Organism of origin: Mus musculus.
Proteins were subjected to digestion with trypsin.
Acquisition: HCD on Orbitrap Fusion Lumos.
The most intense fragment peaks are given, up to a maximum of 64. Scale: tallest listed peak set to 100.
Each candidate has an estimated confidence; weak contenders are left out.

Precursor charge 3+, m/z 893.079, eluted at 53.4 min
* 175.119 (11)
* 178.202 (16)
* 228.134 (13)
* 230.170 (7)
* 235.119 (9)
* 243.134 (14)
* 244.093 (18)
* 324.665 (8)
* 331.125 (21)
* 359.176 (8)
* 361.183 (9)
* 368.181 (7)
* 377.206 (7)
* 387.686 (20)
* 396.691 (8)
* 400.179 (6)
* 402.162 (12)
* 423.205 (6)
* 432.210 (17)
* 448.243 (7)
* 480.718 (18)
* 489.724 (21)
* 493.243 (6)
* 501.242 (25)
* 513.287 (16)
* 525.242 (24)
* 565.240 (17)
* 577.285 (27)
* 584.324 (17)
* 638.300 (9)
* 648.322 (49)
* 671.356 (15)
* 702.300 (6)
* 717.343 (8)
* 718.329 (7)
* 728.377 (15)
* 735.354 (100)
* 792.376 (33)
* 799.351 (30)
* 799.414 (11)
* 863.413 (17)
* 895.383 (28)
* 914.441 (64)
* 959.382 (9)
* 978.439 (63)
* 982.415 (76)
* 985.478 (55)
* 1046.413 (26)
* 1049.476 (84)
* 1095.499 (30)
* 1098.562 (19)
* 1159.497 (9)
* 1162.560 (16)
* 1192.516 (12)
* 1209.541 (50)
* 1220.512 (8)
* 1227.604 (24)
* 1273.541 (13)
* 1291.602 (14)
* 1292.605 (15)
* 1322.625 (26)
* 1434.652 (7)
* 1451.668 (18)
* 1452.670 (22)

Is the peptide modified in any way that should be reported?
Yes. Reportable: a TMT 6/10/11-plex tag on the N-terminus, oxidation on M1, carbamidomethylation on C16 and oxidation on M20.

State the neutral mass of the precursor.
That works out to 2676.215 Da: (m/z − 1.00728) × 3.

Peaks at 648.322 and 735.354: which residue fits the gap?
A difference of 87.032 is observed; it matches serine (S), residue mass 87.032.

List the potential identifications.
(+229.16)-M(+15.99)AEASGADALELNLSC(+57.02)PHGM(+15.99)GER 0.99

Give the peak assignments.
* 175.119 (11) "y1"
* 178.202 (16) "?"
* 228.134 (13) "LN internal"
* 230.170 (7) "cleaved tag"
* 235.119 (9) "PH internal"
* 243.134 (14) "LE internal"
* 244.093 (18) "GAD internal"
* 324.665 (8) "?"
* 331.125 (21) "SGAD internal"
* 359.176 (8) "?"
* 361.183 (9) "y3"
* 368.181 (7) "y7-64(2+)"
* 377.206 (7) "b1"
* 387.686 (20) "?"
* 396.691 (8) "?"
* 400.179 (6) "y7(2+)"
* 402.162 (12) "?"
* 423.205 (6) "?"
* 432.210 (17) "?"
* 448.243 (7) "b2"
* 480.718 (18) "?"
* 489.724 (21) "?"
* 493.243 (6) "?"
* 501.242 (25) "y5-64"
* 513.287 (16) "b3-64"
* 525.242 (24) "?"
* 565.240 (17) "y5"
* 577.285 (27) "b3"
* 584.324 (17) "b4-64"
* 638.300 (9) "y6-64"
* 648.322 (49) "b4"
* 671.356 (15) "b5-64"
* 702.300 (6) "y6"
* 717.343 (8) "b5-18"
* 718.329 (7) "?"
* 728.377 (15) "b6-64"
* 735.354 (100) "b5"
* 792.376 (33) "b6"
* 799.351 (30) "y7"
* 799.414 (11) "b7-64"
* 863.413 (17) "b7"
* 895.383 (28) "y8-64"
* 914.441 (64) "b8-64"
* 959.382 (9) "y8"
* 978.439 (63) "b8"
* 982.415 (76) "y9-64"
* 985.478 (55) "b9-64"
* 1046.413 (26) "y9"
* 1049.476 (84) "b9"
* 1095.499 (30) "y10-64"
* 1098.562 (19) "b10-64"
* 1159.497 (9) "y10"
* 1162.560 (16) "b10"
* 1192.516 (12) "?"
* 1209.541 (50) "y11-64"
* 1220.512 (8) "?"
* 1227.604 (24) "b11-64"
* 1273.541 (13) "y11"
* 1291.602 (14) "b11"
* 1292.605 (15) "b11 isotope"
* 1322.625 (26) "y12-64"
* 1434.652 (7) "?"
* 1451.668 (18) "y13-64"
* 1452.670 (22) "y13-64 isotope"

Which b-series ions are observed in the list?
b1, b2, b3, b4, b5, b6, b7, b8, b9, b10 and b11.